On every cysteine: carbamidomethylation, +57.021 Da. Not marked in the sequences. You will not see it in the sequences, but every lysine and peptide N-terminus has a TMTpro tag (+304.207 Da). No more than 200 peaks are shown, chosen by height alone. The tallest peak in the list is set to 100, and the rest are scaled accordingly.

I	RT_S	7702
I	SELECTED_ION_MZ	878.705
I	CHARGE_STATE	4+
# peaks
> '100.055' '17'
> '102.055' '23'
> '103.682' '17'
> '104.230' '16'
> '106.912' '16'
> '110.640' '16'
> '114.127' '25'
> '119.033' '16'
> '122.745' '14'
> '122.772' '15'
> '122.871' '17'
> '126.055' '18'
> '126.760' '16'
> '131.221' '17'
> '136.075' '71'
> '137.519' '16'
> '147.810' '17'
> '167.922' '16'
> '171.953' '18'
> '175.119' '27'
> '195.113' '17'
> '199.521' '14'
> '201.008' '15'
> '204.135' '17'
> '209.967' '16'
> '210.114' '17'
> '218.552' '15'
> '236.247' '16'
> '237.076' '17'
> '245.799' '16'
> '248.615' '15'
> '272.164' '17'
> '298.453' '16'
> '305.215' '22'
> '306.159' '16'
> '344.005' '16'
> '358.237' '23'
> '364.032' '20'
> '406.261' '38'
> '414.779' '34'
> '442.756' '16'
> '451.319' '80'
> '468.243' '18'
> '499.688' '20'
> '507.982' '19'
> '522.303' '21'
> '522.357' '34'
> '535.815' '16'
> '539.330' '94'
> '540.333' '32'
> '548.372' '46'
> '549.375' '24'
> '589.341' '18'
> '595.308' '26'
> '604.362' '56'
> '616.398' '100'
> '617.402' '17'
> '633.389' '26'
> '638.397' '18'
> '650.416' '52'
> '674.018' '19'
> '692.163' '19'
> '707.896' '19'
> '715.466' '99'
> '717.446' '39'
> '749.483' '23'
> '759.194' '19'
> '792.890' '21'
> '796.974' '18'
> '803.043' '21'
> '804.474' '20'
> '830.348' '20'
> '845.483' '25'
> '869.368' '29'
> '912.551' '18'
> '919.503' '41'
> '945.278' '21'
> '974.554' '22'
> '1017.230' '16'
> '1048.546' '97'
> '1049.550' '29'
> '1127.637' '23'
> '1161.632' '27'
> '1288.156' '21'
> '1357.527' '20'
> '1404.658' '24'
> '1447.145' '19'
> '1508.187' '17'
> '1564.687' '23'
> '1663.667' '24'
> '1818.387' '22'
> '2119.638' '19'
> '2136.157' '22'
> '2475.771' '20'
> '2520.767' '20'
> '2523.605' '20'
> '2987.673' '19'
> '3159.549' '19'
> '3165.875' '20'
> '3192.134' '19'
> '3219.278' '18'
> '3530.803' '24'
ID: EGILSDEIY(+79.97)CPPETAVLLGSYAVQAK
Estimated probability: 98%
Modified residues: phosphorylation on Y9
Share of listed intensity explained: 31%
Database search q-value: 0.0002
Protein: Ezrin (EZR, P15311)
Species: Homo sapiens
Order not shown by the fragments: E1-I3, P11-L18, S20-A22
Assignments:
b7: 1048.546
y1: 451.319
immonium Y: 136.075
b3: 604.362
y3: 650.416
b6: 919.503
b4: 717.446
a1: 406.261
y2: 522.357
b7 iso1: 1049.550
b8: 1161.632
PPETAV internal: 595.308
y3-NH3: 633.389
b9: 1404.658
immonium E: 102.055
y8: 1127.637
b10: 1564.687
y4: 749.483
tag ion: 305.215
y16²⁺: 974.554
b5: 804.474
y7²⁺: 535.815

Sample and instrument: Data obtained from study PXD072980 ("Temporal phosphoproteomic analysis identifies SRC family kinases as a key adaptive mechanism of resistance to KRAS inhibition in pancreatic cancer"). This sample is of Homo sapiens origin. Experimental condition: strain: SU.86.86; material: pancreatic cancer cells. enzyme=trypsin. Mass spectrometer Orbitrap Exploris 480, fragmentation HCD.